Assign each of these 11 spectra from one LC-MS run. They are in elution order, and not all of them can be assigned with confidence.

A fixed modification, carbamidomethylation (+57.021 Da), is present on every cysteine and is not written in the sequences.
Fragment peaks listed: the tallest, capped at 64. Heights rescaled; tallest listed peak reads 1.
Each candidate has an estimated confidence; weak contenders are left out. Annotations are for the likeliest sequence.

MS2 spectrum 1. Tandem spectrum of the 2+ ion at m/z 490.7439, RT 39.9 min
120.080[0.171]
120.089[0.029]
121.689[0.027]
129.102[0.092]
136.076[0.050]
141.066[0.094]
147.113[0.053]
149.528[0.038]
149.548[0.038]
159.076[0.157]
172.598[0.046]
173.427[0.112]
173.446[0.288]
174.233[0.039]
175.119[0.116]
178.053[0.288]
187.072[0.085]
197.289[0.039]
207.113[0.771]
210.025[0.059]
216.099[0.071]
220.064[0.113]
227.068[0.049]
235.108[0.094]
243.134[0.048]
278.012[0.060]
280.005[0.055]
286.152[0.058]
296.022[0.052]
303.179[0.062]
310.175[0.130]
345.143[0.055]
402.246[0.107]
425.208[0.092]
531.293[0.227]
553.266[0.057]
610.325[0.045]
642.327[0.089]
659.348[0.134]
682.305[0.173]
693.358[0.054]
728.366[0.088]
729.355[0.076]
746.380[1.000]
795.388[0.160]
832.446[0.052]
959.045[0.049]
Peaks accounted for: [(175.119, "y1 +R"), (303.179, "y2 +Q"), (402.246, "y3 +V"), (531.293, "y4 +E"), (659.348, "y5 +Q"), (746.380, "y6 +S"), (235.108, "b2 +SF"), (286.152, "y2-NH3"), (642.327, "y5-NH3"), (728.366, "y6-H2O"), (729.355, "y6-NH3"), (207.113, "a2"), (216.099, "internal SQ"), (345.143, "internal SQE"), (120.080, "imm(F)")]
Best candidate: SFSQEVQR - almost certain, 99%
Mods: none

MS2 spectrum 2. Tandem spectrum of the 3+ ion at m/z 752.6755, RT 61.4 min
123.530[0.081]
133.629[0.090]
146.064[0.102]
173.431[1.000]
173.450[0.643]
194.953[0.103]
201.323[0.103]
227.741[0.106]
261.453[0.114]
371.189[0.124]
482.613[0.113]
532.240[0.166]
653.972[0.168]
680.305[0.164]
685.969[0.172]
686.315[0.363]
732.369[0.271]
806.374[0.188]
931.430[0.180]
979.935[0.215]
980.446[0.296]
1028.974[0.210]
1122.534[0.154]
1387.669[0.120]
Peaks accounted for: [(732.369, "y7"), (1122.534, "y10 +EFN"), (931.430, "y16²⁺"), (979.935, "y17²⁺ +P")]
Best candidate: AEPPCQSVHQEFNSGDINAR - about even, 60%

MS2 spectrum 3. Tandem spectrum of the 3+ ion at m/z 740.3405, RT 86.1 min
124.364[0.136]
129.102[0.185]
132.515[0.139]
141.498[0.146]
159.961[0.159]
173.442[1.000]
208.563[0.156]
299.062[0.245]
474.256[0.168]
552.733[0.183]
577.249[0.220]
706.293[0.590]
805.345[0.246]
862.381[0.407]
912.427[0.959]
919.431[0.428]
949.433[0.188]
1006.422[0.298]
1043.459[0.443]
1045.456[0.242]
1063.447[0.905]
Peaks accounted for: [(577.249, "y4"), (706.293, "y5 +E"), (862.381, "y7 +GV"), (949.433, "y8 +S"), (1006.422, "y9 +G"), (1063.447, "y10 +G"), (912.427, "b9"), (1043.459, "b10 +M"), (1045.456, "y10-H2O")]
Best candidate: TAIHTAAMDMLGGSGVENQCR - highly likely, 90%
Mods: only the fixed ones

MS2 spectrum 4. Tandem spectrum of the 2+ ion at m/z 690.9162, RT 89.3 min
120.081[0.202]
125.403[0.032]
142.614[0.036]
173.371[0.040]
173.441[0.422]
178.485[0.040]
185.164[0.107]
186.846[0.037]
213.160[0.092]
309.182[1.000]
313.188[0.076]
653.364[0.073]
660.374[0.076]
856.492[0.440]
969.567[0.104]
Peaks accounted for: [(660.374, "y6"), (856.492, "y8 +PV"), (969.567, "y9 +L"), (213.160, "b2 +VL"), (185.164, "a2"), (313.188, "internal LAQ"), (653.364, "internal PVSQQL")]
Best candidate: VLAQLPVSQQLGK - highly likely, 90%
Mods: none

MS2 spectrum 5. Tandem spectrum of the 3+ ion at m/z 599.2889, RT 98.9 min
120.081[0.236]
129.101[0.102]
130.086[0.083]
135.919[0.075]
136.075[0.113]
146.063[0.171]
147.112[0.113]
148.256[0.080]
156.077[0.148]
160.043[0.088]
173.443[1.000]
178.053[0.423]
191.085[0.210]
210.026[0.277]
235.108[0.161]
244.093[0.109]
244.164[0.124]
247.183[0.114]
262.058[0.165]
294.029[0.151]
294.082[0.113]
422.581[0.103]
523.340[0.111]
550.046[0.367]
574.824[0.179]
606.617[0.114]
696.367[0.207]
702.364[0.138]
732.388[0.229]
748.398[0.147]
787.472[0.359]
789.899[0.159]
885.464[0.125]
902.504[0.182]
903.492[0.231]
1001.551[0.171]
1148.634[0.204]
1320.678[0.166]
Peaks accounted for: [(147.112, "y1 +K"), (787.472, "y6"), (902.504, "y7 +D"), (1001.551, "y8 +V"), (1148.634, "y9 +F"), (574.824, "y9²⁺"), (1320.678, "y11 +GD"), (696.367, "y12²⁺ +A"), (129.101, "y1-H2O"), (130.086, "y1-NH3"), (885.464, "y7-NH3"), (191.085, "a2"), (244.093, "internal AGD"), (120.081, "imm(F)")]
Best candidate: MSDAAGDFVDIREEIK - highly likely, 90%
Mods: none

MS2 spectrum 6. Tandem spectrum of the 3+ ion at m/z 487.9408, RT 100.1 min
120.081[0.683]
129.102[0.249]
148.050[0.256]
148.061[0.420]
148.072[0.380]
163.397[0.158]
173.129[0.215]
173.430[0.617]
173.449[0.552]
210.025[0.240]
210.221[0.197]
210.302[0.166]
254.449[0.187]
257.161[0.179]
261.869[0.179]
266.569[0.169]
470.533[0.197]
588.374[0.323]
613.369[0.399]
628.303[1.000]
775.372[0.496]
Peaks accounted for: [(588.374, "y5"), (628.303, "b5"), (775.372, "b6 +F"), (129.102, "y1-H2O"), (257.161, "y2-H2O"), (120.081, "imm(F)")]
Best candidate: DRLNEFVTVLQK - highly likely, 90%
Mods: none

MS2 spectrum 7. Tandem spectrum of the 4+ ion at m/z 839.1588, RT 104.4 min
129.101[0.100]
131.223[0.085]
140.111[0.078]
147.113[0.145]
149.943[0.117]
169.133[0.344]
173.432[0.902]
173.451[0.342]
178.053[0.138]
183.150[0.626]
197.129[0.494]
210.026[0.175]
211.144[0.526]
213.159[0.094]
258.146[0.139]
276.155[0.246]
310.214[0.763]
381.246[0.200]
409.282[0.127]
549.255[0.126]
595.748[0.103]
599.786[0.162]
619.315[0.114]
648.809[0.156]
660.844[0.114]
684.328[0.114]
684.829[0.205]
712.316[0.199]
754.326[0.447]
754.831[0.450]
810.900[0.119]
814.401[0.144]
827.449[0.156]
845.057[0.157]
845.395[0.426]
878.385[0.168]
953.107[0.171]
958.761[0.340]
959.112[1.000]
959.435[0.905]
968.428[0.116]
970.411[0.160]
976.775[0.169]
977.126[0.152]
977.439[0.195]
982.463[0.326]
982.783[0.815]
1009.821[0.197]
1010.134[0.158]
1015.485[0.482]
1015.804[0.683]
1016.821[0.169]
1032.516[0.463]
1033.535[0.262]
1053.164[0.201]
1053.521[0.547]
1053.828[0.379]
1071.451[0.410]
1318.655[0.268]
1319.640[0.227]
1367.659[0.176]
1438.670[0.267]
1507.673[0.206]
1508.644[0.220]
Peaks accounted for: [(147.113, "y1 +K"), (276.155, "y2 +E"), (549.255, "y5 +SGE"), (712.316, "y6 +Y"), (970.411, "y8 +EE"), (1071.451, "y9 +T"), (1507.673, "y13"), (754.326, "y13²⁺"), (845.057, "y22³⁺"), (958.761, "y25³⁺ +PED"), (982.463, "y26³⁺ +A"), (1015.485, "y27³⁺ +V"), (1053.164, "y28³⁺ +L"), (197.129, "b2 +VP"), (310.214, "b3 +L"), (409.282, "b4 +V"), (660.844, "b12²⁺"), (129.101, "y1-H2O"), (258.146, "y2-H2O"), (595.748, "y10-H2O²⁺"), (959.435, "y17-NH3²⁺"), (169.133, "a2"), (754.831, "y13²⁺ M+1"), (845.395, "y22³⁺ M+1")]
Best candidate: VPLVAPEDLRDDVIENAPTTHTEEYSGEEK - highly likely, 90%
Mods: none

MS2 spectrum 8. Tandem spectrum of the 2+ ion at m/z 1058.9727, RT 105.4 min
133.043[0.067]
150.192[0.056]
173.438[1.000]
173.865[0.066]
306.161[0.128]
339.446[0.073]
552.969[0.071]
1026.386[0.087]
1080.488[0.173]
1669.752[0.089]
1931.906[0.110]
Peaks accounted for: [(306.161, "y2 +MR"), (1080.488, "y9"), (1669.752, "y15"), (133.043, "imm(C(cam))")]
Best candidate: SSCISSTTNVTDLCGLDMR - about even, 60%

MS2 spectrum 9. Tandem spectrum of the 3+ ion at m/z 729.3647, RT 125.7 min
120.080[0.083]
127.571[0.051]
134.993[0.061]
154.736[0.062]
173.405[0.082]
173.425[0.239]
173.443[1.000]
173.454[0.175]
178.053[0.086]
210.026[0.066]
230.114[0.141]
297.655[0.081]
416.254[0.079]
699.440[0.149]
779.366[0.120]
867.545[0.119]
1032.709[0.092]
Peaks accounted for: [(416.254, "y3 +LQR"), (699.440, "y6 +AVL"), (867.545, "y8 +PA"), (120.080, "imm(F)")]
Best candidate: LVYTNCSSFCSPAAVLLQR - about even, 60%

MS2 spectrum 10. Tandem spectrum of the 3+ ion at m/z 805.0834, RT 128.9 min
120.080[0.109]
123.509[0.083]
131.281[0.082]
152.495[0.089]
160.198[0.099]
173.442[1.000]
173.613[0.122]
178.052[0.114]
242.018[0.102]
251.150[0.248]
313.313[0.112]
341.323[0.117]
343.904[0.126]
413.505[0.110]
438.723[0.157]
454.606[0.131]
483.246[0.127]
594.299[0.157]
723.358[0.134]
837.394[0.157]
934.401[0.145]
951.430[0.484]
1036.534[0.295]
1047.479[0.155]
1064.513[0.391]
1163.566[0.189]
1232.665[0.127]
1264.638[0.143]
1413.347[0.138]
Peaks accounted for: [(594.299, "y5"), (837.394, "y7 +NE"), (951.430, "y8 +N"), (1064.513, "y9 +L"), (1163.566, "y10 +V"), (1264.638, "y11 +T"), (251.150, "b2 +LH"), (483.246, "b9²⁺"), (1036.534, "b10 +A"), (934.401, "y8-NH3"), (1047.479, "y9-NH3"), (438.723, "b8-H2O²⁺"), (1232.665, "b12-H2O"), (120.080, "imm(F)")]
Best candidate: LHPMSQLSAAITVLNNESNFAR - highly likely, 90%
Mods: none

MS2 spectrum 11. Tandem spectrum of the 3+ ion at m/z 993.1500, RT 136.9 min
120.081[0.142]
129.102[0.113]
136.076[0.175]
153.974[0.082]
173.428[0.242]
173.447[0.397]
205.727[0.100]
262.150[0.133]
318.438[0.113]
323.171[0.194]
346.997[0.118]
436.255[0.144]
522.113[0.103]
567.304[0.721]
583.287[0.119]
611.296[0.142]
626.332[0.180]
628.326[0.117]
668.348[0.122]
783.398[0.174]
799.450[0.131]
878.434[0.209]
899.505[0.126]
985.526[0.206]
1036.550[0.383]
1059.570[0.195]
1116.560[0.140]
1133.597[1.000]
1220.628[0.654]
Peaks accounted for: [(262.150, "y2 +SR"), (583.287, "y5 +ASY"), (783.398, "y7 +SI"), (1036.550, "y10 +PGV"), (1133.597, "y11 +P"), (567.304, "y11²⁺"), (1220.628, "y12 +S"), (1059.570, "y20²⁺"), (1116.560, "y11-NH3"), (323.171, "internal PPQ"), (436.255, "internal PPQI"), (120.081, "imm(F)"), (136.076, "imm(Y)")]
Best candidate: GCSSAFSYPPQISYLVSPPGVSIASYSR - highly likely, 90%
Mods: only the fixed ones

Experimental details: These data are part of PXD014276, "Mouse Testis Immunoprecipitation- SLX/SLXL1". The biological source of the sample is Mus musculus. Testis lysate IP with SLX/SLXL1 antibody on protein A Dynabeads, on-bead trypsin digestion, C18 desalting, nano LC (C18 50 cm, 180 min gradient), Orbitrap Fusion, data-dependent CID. The sample: material: testis lysate; treatment: SLX/SLXL1 antibody immunoprecipitation. Cleaved with trypsin. Peptide fragmentation: HCD.